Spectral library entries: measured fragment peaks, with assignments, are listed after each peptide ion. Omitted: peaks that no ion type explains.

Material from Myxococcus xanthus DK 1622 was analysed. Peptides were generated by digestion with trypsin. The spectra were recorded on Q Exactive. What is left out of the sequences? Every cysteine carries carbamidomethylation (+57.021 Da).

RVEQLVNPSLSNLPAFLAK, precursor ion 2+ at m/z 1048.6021
147.113[24] [y1] 169.097[32] [PA internal]
200.140[10] [y2-H2O] 218.150[44] [y2]
316.166[46] [PAF internal] 331.234[35] [y3]
385.219[10] [b3] 429.249[21] [LPAF internal]
478.302[26] [y4] 500.289[15] [PAFLA internal]
559.820[11] [b10-H2O^2+] 612.339[14] [b11^2+]
626.364[12] [b5] 646.393[94] [y6]
660.359[10] [b12-H2O^2+] 725.431[50] [b6]
725.904[61] [b13^2+] 839.474[75] [b7]
883.487[11] [b16^2+] 960.550[16] [y9]
1023.559[12] [b9] 1040.094[17] [parent-NH3^2+]
1040.593[28] [parent-NH3^2+ 13C] 1136.643[26] [b10]
1223.678[9] [b11] 1257.720[21] [y12]
1337.720[33] [b12] 1371.771[8] [y13]
1372.776[9] [y13 13C] 1422.806[42] [a13]
1450.803[100] [b13] 1590.891[9] [a15]
1618.882[15] [b15] 1765.966[21] [b16]
1950.093[11] [b18]
How sure: 99%

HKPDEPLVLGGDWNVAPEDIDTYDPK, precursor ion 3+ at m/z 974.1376
211.144[5] [PL internal] 244.166[58] [y2]
248.151[8] [b2-H2O] 266.161[30] [b2]
301.129[10] [WN internal] 342.130[19] [PDE internal]
455.215[7] [DEPL internal] 458.747[9] [b8^2+]
570.239[10] [PEDID internal] 596.772[13] [y10^2+]
607.281[10] [b5] 623.306[15] [y5]
629.824[8] [b12^2+] 738.327[10] [y6]
771.385[7] [b14-NH3^2+] 779.886[37] [b14^2+]
817.414[9] [b7] 829.422[19] [b15^2+]
864.942[10] [b16^2+] 916.493[22] [b8]
966.440[10] [y8] 1029.574[18] [b9]
1035.510[5] [b19^2+] 1192.537[100] [y10]
1258.639[13] [b12] 1259.637[13] [b12 13C]
1263.572[57] [y11] 1362.648[11] [y12]
1657.806[8] [b15] 1728.865[17] [b16]
How sure: 99%

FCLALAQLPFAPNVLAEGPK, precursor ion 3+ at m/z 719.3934
301.187[15] [y3] 308.107[10] [b2]
311.170[30] [PNV internal] 316.165[33] [PFA internal]
345.158[10] [CLA internal] 462.763[40] [y9^2+]
492.231[14] [b4] 501.267[17] [y5]
605.306[17] [b5] 614.349[13] [y6]
620.342[14] [y12^2+] 804.403[29] [b7]
824.473[11] [y16-NH3^2+] 924.520[100] [y9]
995.556[29] [y10] 1239.674[70] [y12]
How sure: 99%